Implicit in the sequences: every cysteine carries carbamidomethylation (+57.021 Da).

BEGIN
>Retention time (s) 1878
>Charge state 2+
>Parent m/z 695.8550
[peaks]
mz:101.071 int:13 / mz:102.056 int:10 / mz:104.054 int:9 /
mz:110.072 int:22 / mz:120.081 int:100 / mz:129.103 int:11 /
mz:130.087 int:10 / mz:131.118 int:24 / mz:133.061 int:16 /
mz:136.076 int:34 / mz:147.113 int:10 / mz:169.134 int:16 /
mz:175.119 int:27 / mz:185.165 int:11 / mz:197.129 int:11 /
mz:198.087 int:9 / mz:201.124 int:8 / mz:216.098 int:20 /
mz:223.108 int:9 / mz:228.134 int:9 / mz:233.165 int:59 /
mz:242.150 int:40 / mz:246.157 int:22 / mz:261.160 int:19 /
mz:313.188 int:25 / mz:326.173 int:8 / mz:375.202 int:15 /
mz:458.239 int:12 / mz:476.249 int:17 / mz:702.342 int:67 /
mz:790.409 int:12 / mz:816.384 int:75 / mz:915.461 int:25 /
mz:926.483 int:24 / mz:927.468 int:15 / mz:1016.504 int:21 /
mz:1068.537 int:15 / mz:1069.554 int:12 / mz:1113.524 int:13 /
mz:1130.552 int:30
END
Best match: FLNTVNPETEAR
Certainty: firm, 99%
Mods: none
Monoisotopic mass: 1389.6888 Da
Share of listed intensity explained: 62%
Backbone bonds with an ion: 9 of 11
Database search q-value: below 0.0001
Residues whose order the peaks leave open: F1-L2, P7-E8
Peak annotations: 175.12 y1, 246.16 y2, 702.34 y6, 816.38 y7, 458.24 y8^2, 1130.55 y10, 261.16 b2, 375.20 b3, 476.25 b4, 915.46 b8, 1016.50 b9, 1113.52 y10-17, 233.17 a2, 198.09 internal NT-18, 201.12 internal TV, 216.10 internal NT, 228.13 internal LN, 102.06 immonium E, 120.08 immonium F

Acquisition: Proteolysis: trypsin. Fragmented using HCD.